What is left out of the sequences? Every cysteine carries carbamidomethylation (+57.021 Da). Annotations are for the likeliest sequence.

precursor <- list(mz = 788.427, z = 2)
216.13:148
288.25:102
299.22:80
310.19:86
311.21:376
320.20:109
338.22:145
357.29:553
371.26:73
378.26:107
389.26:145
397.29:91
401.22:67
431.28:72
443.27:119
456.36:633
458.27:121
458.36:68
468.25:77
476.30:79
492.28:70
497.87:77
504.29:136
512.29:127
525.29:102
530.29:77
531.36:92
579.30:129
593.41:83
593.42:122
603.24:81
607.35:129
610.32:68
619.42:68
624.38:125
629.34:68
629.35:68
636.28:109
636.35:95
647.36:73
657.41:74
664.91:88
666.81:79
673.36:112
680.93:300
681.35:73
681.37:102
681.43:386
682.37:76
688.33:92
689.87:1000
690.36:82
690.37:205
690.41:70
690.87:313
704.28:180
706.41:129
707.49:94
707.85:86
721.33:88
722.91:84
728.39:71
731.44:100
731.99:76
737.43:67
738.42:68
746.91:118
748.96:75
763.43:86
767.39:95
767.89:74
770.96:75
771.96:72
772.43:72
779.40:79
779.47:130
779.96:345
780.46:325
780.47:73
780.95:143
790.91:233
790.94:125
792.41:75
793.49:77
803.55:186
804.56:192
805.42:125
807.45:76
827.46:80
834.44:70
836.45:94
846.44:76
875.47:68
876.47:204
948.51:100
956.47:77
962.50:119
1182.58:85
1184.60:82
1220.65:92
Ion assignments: 357.29 (y3), 456.36 (y4), 593.42 (y5), 706.41 (y6), 803.55 (y7), 624.38 (y11(2+)), 680.93 (y12(2+)), 731.44 (y13(2+)), 216.13 (b2), 443.27 (b4), 530.29 (b5), 311.21 (b3-H2O), 512.29 (b5-H2O), 779.47 (prec-H2O(2+))
Proposed peptide: NTINSDQPLHVPLK, probability 0.99
Modified residues: none | Formula: C69H114N20O22 | Calculated monoisotopic mass: 1574.8417 Da | Cleavages seen: 10 of 13 | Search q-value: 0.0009 | Precursor neutral mass: 1574.839 Da | Stretches of unproven order: D6-Q7, P12-K14

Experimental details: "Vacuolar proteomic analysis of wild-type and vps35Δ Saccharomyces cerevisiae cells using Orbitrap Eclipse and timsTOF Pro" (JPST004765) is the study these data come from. This one is from Saccharomyces cerevisiae. The sample: strain: BY4741; material: isolated vacuoles; genotype: wild type; time: stationary phase. The enzyme used for digestion was trypsin. Fragment m/z values are accurate only to about 0.5.